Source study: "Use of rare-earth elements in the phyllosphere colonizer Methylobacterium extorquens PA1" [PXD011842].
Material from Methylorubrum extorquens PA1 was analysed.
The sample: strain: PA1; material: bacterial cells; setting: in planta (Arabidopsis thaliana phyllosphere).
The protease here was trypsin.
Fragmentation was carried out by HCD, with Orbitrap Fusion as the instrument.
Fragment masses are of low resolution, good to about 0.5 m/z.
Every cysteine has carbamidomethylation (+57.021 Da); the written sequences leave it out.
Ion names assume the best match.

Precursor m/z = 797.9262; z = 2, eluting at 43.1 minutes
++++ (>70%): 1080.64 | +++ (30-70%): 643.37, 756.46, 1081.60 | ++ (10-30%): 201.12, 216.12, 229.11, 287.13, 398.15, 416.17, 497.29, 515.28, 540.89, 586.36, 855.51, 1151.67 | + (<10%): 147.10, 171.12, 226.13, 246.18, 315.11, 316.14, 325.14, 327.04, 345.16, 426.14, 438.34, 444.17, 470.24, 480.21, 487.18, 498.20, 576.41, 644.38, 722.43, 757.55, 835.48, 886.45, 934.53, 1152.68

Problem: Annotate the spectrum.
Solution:
| m/z | ion |
|---|---|
| 1080.64 | y10 |
| 643.37 | y6 |
| 756.46 | y7 |
| 1081.60 | y10 isotope |
| 540.89 | y10++ |
| 515.28 | b5 |
| 229.11 | b2 |
| 1151.67 | y11 |
| 416.17 | a4 |
| 201.12 | a2 |
| 855.51 | y8 |
| 586.36 | y5 |
| 497.29 | b5-H2O |
| 644.38 | y6 isotope |
| 444.17 | b4 |
| 487.18 | a5 |
| 426.14 | b4-H2O |
| 576.41 | y11++ |
| 757.55 | y7 isotope |
| 1152.68 | y11 isotope |
| 147.10 | y1 |
| 316.14 | b3 |
| 246.18 | y2 |
| 722.43 | b7-H2O |
| 934.53 | b9-H2O |

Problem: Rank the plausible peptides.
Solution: VESQAPQVLGPNEVK
ID confidence: 99%
Competing matches: none

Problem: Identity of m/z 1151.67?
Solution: It is y11 at m/z 1151.67: the last 11 residues (APQVLGPNEVK), charge 1+.